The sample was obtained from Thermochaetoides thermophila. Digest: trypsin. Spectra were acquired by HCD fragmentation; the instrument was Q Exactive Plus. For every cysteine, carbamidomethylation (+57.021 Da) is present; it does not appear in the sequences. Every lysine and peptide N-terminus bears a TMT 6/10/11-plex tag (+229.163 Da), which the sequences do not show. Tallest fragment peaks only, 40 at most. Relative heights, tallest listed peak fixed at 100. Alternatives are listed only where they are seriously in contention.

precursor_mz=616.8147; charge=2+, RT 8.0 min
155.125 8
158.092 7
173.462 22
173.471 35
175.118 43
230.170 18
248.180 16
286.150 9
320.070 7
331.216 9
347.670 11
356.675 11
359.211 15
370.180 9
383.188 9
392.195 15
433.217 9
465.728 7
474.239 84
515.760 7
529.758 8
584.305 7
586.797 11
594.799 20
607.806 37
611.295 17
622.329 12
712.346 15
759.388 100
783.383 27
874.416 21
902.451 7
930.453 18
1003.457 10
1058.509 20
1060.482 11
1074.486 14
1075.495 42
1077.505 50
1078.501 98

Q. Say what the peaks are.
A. y_1 +R at 175.12, y_5 at 622.33, y_6 +H at 759.39, y_7 +N(+0.98) at 874.42, b_1 +E at 359.21, b_2 +N(+0.98) at 474.24, b_3 +H at 611.30, b_4 +T at 712.35, b_4²⁺ at 356.68, b_5 +A at 783.38, b_5²⁺ at 392.20, b_6 +F at 930.45, b_6²⁺ at 465.73, b_7 +Q at 1058.51, b_7²⁺ at 529.76, y_1-NH3 at 158.09, y_2-NH3 at 286.15, y_3-NH3 at 433.22, b_4-H2O²⁺ at 347.67, b_5-H2O²⁺ at 383.19, a_1 at 331.22, a_6 at 902.45, parent-H2O²⁺ at 607.81, cleaved tag at 230.17

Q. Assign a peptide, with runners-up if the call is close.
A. EN(+0.98)HTAFQR [very strong, 99%]

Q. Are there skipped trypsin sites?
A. Missed cleavages: none.

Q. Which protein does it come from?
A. L-lactate dehydrogenase (cytochrome) (CTHT_0032370, G0S561, Chaetomium thermophilum), residues 143 to 150.